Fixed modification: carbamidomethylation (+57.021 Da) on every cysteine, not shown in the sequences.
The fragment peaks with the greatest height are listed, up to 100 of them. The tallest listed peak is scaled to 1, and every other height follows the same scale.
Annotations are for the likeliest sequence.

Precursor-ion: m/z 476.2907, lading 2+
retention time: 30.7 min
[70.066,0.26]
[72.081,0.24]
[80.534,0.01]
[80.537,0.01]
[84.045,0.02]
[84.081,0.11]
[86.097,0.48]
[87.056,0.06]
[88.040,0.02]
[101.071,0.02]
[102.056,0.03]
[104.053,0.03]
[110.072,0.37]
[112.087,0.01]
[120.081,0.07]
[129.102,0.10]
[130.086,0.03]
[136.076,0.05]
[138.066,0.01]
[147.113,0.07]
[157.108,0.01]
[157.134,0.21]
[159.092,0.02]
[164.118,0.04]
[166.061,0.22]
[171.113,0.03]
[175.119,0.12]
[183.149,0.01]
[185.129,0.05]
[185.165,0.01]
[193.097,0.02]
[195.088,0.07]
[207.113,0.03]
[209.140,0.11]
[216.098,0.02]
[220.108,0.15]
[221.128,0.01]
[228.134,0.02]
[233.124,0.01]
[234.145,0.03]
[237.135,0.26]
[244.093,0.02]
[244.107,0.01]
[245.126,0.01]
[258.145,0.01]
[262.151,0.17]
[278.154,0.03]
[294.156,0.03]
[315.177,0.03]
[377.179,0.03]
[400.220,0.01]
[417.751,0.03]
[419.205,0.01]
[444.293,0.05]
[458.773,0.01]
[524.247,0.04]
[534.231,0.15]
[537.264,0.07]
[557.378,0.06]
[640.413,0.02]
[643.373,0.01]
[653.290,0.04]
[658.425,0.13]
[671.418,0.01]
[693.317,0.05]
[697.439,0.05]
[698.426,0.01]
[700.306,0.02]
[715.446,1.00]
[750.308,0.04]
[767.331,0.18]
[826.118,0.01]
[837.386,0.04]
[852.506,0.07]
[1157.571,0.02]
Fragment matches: y1 at 175.119 | y4 at 444.293 | y5 at 557.378 | y6 at 658.425 | y7 at 715.446 | y8 at 852.506 | b2 at 237.135 | b3 at 294.156 | y1-H2O at 157.108 | y6-H2O at 640.413 | y7-H2O at 697.439 | y7-NH3 at 698.426 | y8-H2O²⁺ at 417.751 | a2 at 209.140 | internal LG at 171.113 | internal HG at 195.088 | immonium V at 72.081 | immonium L/I at 86.097 | immonium H at 110.072 | immonium R-NH3 at 112.087
Proposed peptide: VHGTLGLVR - 99%
Error: +0.7 ppm
Backbone bonds with an ion: 6 of 8
Neutral mass: 950.567 Da
Residues the ladder does not order: G6-V8

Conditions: Organism of origin: Schistosoma mansoni. Sample conditions: material: esophageal fragment; time: adult, 45 days after mouse infection. Digestion enzyme: trypsin.